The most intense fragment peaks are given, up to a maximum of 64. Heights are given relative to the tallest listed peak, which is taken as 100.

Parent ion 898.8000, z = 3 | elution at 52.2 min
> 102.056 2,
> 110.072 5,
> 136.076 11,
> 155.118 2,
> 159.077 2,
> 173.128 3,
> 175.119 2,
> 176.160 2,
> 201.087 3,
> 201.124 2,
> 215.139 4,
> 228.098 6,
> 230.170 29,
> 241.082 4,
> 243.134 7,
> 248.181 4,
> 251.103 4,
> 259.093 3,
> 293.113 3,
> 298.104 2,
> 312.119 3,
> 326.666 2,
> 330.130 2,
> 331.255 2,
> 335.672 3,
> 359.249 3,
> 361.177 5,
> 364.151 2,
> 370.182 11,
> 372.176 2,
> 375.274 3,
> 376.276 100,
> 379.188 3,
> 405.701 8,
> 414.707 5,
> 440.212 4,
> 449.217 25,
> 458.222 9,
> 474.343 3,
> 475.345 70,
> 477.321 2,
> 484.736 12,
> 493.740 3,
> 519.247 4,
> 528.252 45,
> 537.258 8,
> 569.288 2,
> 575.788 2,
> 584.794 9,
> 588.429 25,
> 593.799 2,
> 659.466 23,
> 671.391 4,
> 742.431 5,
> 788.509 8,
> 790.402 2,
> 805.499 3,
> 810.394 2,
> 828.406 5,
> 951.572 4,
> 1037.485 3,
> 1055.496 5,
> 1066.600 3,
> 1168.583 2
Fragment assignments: 376.276 [y1] | 475.345 [y2] | 588.429 [y3] | 659.466 [y4] | 788.509 [y5] | 951.572 [y6] | 1066.600 [y7] | 569.288 [b3] | 335.672 [b4 2+] | 379.188 [b5 2+] | 828.406 [b6] | 414.707 [b6 2+] | 458.222 [b7 2+] | 493.740 [b8 2+] | 537.258 [b9 2+] | 593.799 [b10 2+] | 359.249 [y1-NH3] | 326.666 [b4-H2O 2+] | 370.182 [b5-H2O 2+] | 810.394 [b6-H2O] | 405.701 [b6-H2O 2+] | 449.217 [b7-H2O 2+] | 484.736 [b8-H2O 2+] | 1055.496 [b9-H2O] | 528.252 [b9-H2O 2+] | 1168.583 [b10-H2O] | 584.794 [b10-H2O 2+] | 159.077 [internal SA] | 173.128 [internal SL-CO] | 201.087 [internal EA] | 201.124 [internal SL] | 215.139 [internal LE-CO] | 241.082 [internal EE-H2O] | 243.134 [internal LE] | 259.093 [internal EE] | 293.113 [internal YE] | 312.119 [internal EEA-H2O] | 330.130 [internal EEA] | 364.151 [internal YEA] | 372.176 [internal LEE] | 102.056 [E immonium] | 110.072 [H immonium] | 136.076 [Y immonium] | 230.170 [cleaved tag]
Best candidate: [+229.1629]-H[+15.9949]GETSASASLLEEADYEALVK[+229.1629]
Certainty: likely

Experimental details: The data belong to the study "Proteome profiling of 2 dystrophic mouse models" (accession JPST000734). Taxonomy: Mus musculus. Recorded for this sample: strain: C57BL/6 background; material: tibialis anterior muscle; health: mixed: healthy and Duchenne muscular dystrophy models; time: 16 weeks of age; multiplexed genotypes: wild type, mdx, mdx52 (3 mice each); fraction: IEF fraction 38. Proteins were proteolysed with trypsin. MS/MS on Q Exactive, fragmentation by HCD.